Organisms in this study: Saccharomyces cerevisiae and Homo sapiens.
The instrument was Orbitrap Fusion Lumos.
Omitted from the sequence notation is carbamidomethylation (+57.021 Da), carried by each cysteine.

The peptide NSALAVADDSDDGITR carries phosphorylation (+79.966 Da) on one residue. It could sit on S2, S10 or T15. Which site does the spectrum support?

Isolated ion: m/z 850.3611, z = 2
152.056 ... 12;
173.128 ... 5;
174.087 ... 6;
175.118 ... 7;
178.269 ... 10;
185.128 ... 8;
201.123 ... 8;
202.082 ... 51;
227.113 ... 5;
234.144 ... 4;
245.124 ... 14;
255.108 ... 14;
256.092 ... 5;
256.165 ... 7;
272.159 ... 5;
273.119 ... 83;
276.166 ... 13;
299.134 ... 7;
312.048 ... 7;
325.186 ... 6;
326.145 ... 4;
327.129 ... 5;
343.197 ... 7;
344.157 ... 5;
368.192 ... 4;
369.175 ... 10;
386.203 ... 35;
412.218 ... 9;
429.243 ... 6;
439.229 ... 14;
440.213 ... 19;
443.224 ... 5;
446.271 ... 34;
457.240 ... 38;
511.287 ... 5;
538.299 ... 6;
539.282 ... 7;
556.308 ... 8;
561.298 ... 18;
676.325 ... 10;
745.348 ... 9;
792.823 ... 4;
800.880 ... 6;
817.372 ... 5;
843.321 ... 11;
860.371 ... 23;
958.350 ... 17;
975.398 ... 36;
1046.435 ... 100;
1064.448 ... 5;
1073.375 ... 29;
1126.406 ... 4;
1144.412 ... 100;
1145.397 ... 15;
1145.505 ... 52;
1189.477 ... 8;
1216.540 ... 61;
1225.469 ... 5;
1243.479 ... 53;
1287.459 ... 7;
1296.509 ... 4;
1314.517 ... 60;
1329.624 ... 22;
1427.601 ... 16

The peptide is NSALAVADDS[+79.9663]DDGITR, with the modification on S10. With the modification on S10 there is a fit to y2 at 276.166, y4 at 446.271 and y5 at 561.298; with it on T15 there is not. Placement on S10 fits b3 at 273.119, y10 at 1144.412 and y12 at 1314.517; placement on S2 does not.

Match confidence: high
Fragment assignments: y1 = 175.118, y2 = 276.166, y4 = 446.271, y5 = 561.298, y6 = 676.325, y7 = 843.321, y8 = 958.350, y9 = 1073.375, y10 = 1144.412, y11 = 1243.479, y12 = 1314.517, y13 = 1427.601, b2 = 202.082, b3 = 273.119, b4 = 386.203, b5 = 457.240, b6 = 556.308, y4-NH3 = 429.243, y7-H3PO4 = 745.348, y8-H3PO4 = 860.371, y9-H3PO4 = 975.398, y10-H3PO4 = 1046.435, y10-H2O = 1126.406, y11-H3PO4 = 1145.505, y11-H2O = 1225.469, y12-H3PO4 = 1216.540, y12-H2O = 1296.509, y13-H3PO4 = 1329.624, b3-H2O = 255.108, b3-NH3 = 256.092, b4-H2O = 368.192, b4-NH3 = 369.175, b5-H2O = 439.229, b5-NH3 = 440.213, b6-H2O = 538.299, b6-NH3 = 539.282, a2 = 174.087, a3 = 245.124, internal-AL = 185.128, internal-ALA = 256.165, internal-SAL = 272.159, internal-SALA = 343.197, y10 iso1 = 1145.397